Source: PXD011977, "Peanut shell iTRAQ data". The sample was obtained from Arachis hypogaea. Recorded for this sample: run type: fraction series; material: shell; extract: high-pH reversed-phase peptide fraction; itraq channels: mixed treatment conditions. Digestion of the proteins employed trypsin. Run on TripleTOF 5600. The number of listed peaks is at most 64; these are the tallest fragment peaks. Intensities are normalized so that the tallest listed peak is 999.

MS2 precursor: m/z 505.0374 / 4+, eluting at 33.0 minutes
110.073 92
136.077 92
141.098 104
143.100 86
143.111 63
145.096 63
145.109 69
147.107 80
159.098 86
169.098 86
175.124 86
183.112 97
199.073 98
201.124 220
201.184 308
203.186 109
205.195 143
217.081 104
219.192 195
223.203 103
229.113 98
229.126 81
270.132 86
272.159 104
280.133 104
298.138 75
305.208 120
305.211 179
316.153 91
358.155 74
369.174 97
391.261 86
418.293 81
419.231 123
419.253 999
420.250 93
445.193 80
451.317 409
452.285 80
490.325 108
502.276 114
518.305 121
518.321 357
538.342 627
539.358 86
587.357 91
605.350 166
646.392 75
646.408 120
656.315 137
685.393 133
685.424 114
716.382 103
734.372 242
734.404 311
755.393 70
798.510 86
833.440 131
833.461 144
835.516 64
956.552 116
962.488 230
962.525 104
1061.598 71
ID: (itraq8)-NVSEVEVSALFSK(itraq8), 99%
Mods: an iTRAQ 8-plex tag on the N-terminus and an iTRAQ 8-plex tag on K13
Calculated monoisotopic mass: 2016.1353 Da
Explained intensity: 48%
Organism: Arachis hypogaea
Order not fixed by the main ion series: S8-A9
Fragment matches: internal SE-18 199.073 | internal SE 217.081 | internal SAL 272.159 | intact tag 305.211 | a1 391.261 | internal SALF 419.231 | b1 419.253 | internal SEVE 445.193 | y1 451.317 | a2 490.325 | b2 518.321 | y2 538.342 | b3-18 587.357 | b3 605.350 | y3 685.424 | b4-18 716.382 | b4 734.404 | y4 798.510 | b5 833.461 | b6 962.525 | b7 1061.598